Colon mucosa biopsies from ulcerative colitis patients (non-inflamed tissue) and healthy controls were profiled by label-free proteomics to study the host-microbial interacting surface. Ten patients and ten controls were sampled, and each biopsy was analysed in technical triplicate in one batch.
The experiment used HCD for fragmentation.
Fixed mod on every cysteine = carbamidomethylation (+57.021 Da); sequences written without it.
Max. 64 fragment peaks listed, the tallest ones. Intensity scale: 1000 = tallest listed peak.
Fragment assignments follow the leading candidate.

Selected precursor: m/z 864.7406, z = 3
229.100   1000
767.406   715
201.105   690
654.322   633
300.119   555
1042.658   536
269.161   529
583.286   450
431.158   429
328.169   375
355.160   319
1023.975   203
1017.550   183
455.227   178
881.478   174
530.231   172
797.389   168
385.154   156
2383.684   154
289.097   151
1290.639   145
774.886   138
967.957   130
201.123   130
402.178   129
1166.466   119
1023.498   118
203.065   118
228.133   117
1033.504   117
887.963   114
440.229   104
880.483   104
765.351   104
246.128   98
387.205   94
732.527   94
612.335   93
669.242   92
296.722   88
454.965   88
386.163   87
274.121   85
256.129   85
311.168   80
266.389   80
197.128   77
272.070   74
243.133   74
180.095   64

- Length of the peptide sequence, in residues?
  The peptide has 24 residues.

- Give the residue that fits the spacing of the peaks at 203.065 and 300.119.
  A difference of 97.054 is observed; it matches proline (P), residue mass 97.053.

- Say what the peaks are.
  * 269.161 = y2 +LH
* 455.227 = y4 +GE
* 583.286 = y6 +GA
* 654.322 = y7 +A
* 767.406 = y8 +I
* 880.483 = y9 +I
* 1017.550 = y10 +H
* 1290.639 = y13 +SGE
* 887.963 = y17++
* 967.957 = y18++ +C
* 797.389 = y22+++
* 203.065 = b2 +SD
* 300.119 = b3 +P
* 431.158 = b4 +M
* 530.231 = b5 +V
* 1023.498 = y19-NH3++
* 201.105 = int PM-CO
* 228.133 = int VQ
* 229.100 = int PM
* 243.133 = int IE
* 246.128 = int CI-CO
* 274.121 = int CI
* 289.097 = int QC
* 328.169 = int PMV
* 387.205 = int CII
* 402.178 = int QCI

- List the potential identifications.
  SDPMVQCIIEESGEHIIAGAGELH
How sure: very high, 99%